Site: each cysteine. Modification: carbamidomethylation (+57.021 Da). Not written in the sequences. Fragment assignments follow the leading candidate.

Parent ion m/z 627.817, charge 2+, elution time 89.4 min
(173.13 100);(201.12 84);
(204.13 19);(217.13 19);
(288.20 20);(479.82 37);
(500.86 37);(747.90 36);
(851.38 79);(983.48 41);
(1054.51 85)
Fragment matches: 173.13 -> a2+, 1054.51 -> y11+, 201.12 -> b2+, 851.38 -> b9+, 983.48 -> y10+, 204.13 -> y2+
Putative peptide: SLASLNAGDLSGK with a sodium ion in place of a proton (+21.982 Da); the site is not settled
Conf.: 40%
Alternative assignments: another sequence or form 60%
Precursor neutral mass: 1253.619 Da

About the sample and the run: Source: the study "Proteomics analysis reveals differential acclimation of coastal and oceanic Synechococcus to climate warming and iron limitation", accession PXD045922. Cells filtered onto 0.2 µm filters, proteins extracted in HEPES buffer and digested with trypsin on magnetic beads; nano reverse-phase C18 LC with 220 min gradient on Q Exactive, data-dependent top-15 MS/MS; spectral counting. Enzymatic digestion was performed using trypsin. Data acquired on Q Exactive.